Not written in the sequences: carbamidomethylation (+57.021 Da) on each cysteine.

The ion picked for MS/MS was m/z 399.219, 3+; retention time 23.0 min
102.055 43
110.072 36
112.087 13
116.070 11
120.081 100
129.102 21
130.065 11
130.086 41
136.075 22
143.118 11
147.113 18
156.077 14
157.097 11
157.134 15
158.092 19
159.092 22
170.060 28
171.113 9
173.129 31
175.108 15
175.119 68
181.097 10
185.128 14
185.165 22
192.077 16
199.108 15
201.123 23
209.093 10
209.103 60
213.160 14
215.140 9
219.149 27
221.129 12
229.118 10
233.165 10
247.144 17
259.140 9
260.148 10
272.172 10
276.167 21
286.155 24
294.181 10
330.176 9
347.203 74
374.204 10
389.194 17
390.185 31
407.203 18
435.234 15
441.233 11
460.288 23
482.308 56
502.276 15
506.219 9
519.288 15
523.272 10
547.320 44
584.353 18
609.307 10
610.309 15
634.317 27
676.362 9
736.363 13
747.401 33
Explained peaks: 147.11 y(1) +K, 519.29 y(4) +TDR, 260.15 y(4)^2, 634.32 y(5) +D, 747.40 y(6) +I, 374.20 y(6)^2, 129.10 y(1)-H2O, 130.09 y(1)-NH3, 175.11 a(2), 112.09 imm(R-NH3), 120.08 imm(F)
Leading candidate: TTFVIDTDRK (probable)
Modified residues: none | Chemical formula: C52H86N14O18 | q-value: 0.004 | Protein match: Putative peroxiredoxin Rv1608c (bcpB, P9WID9) | Location: 117-126 | Organism: Mycobacterium tuberculosis | Precursor neutral mass: 1194.635 Da

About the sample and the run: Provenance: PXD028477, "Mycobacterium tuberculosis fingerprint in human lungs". Species listed for the study: Homo sapiens and Mycobacterium tuberculosis H37Rv. Recorded for this sample: material: exhaled breath condensate; extract: total protein, trypsin digest. The proteins had been digested by trypsin. Which instrument? Q Exactive HF-X.